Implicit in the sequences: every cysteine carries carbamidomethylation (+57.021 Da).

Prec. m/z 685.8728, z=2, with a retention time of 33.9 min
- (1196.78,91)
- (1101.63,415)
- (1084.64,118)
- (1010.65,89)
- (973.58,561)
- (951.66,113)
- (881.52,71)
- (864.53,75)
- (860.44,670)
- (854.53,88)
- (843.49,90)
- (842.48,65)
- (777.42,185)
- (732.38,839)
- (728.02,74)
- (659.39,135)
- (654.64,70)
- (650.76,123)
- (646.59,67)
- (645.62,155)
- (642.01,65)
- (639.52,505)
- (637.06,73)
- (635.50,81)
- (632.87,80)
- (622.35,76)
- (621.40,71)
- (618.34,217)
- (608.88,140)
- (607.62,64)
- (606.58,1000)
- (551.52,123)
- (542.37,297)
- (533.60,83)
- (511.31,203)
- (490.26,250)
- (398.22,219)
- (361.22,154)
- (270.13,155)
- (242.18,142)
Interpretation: K[Formyl]LQLQNQESVR
Reliability: moderate
Close rivals: [Formyl]-KLQLQNQESVR - very low
Neutral mass: 1369.731 Da
Fragment annotation for the leading candidate:
361.22 y3
490.26 y4
618.34 y5
732.38 y6
860.44 y7
973.58 y8
1101.63 y9
551.52 y9²⁺
270.13 b2
398.22 b3
511.31 b4
639.52 b5
881.52 b7
1010.65 b8
1196.78 b10
842.48 y7-H2O
843.49 y7-NH3
1084.64 y9-NH3
542.37 y9-H2O²⁺
621.40 b5-H2O
622.35 b5-NH3
864.53 b7-NH3
242.18 a2

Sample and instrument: Species in the dataset: Mus musculus and Rattus norvegicus. The sample: material: brain membrane fraction; treatment: affinity purification with anti-RTN4R; method: Orbitrap Elite, CID top10. Peptides were produced with trypsin as the protease. Expect fragment mass errors of up to 0.5 m/z.